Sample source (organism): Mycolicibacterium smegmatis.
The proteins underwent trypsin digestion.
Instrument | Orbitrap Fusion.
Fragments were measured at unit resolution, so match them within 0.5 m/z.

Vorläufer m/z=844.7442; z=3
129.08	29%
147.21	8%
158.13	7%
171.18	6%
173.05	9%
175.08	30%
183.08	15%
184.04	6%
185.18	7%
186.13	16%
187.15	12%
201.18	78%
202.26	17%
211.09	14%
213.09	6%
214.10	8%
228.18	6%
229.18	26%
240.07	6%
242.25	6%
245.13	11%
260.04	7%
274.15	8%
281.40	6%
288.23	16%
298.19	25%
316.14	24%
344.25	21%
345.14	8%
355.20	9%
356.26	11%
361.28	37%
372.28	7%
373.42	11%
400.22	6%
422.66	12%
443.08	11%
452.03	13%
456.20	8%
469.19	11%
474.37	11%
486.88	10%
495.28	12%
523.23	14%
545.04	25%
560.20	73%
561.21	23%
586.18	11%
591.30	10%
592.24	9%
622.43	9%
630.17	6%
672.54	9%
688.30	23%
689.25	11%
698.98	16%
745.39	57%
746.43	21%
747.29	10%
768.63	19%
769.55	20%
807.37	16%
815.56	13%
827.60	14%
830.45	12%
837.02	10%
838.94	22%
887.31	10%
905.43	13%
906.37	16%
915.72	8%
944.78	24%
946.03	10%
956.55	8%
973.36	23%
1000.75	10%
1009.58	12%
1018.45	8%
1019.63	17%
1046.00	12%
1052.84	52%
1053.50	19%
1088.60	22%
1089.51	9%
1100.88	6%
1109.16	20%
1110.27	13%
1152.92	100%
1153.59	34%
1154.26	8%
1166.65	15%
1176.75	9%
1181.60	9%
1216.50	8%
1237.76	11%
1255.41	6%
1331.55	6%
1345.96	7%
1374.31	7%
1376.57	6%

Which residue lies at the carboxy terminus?
Residue: arginine (R).

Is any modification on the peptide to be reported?
Yes. Modification(s): carbamidomethylation on C20.

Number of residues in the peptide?
23 residues in total.

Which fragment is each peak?
y_1 +R	175.08
y_5	560.20
y_6 +K	688.30
y_7 +G	745.39
y_7++	373.42
y_8++ +V	422.66
y_9 +E	973.36
y_10 +D	1088.60
y_17++	944.78
y_17+++	630.17
y_19++ +SE	1052.84
y_20++ +I	1109.16
y_21++ +S	1152.92
b_2 +EV	229.18
b_3 +S	316.14
y_1-NH3	158.13
y_2-H2O	228.18
b_2-H2O	211.09
a_2	201.18
a_3	288.23
parent-H2O+++	838.94
y_5 isotope	561.21
y_6 isotope	689.25
y_7 isotope	746.43
y_10 isotope	1089.51

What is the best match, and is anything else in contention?
EVSISEVRQEGMVDEVGKPC(+57.02)GAR (confidence 99%)

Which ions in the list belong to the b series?
b2 and b3.

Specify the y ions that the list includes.
y1, y5, y6, y7, y8, y9, y10, y17, y19, y20 and y21.